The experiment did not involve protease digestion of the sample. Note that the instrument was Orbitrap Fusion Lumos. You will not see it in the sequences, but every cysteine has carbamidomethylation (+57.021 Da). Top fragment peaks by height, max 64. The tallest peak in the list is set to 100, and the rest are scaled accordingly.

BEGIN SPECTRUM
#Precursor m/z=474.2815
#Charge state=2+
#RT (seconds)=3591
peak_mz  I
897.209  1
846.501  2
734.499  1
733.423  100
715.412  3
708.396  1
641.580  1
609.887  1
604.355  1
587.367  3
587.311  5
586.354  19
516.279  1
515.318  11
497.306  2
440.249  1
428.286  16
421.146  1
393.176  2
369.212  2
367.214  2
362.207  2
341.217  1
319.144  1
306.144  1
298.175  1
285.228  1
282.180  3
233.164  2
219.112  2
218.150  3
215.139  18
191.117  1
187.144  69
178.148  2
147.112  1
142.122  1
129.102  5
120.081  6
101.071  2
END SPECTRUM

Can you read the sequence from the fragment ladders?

Precursor record: m/z 474.2815 | charge 2+ | neutral mass 946.548 Da.

The y series is read from the C-terminus and starts from water plus a proton (19.018):
y1 147.112: +128.094 = K
y2 218.150: +71.038 = A
y4 428.286: +210.136 = a gap (could be L/I + P, in either order)
y5 515.318: +87.032 = S
y6 586.354: +71.036 = A
y7 733.423: +147.069 = F
y8 846.501: +113.078 = L/I
Between the last y ion and the whole peptide (MH+): 101.05 = T

b ladder (N-terminus first), start = proton (1.007):
b2 215.139: +214.132 = a gap (could be L/I + T, in either order)
b3 362.207: +147.068 = F

These steps get as far as TLFAS{210.136}AK, leaving the gaps open. Any L could be I.

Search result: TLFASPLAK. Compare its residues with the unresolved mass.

Gap 210.136 -> PL (210.137)
The peptide's calculated mass is 946.549 Da.

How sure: very high, 99%
Fragment matches: {"imm F": 120.081, "y1-H2O": 129.102, "y1": 147.112, "a2": 187.144, "internal FA-CO": 191.117, "b2": 215.139, "y2": 218.150, "internal FA": 219.112, "internal PLA": 282.180, "internal SPL": 298.175, "internal FAS": 306.144, "b3": 362.207, "y7 2+": 367.214, "internal ASPL": 369.212, "y4": 428.286, "y5-H2O": 497.306, "y5": 515.318, "y6": 586.354, "y7-H2O": 715.412, "y7": 733.423, "y8": 846.501}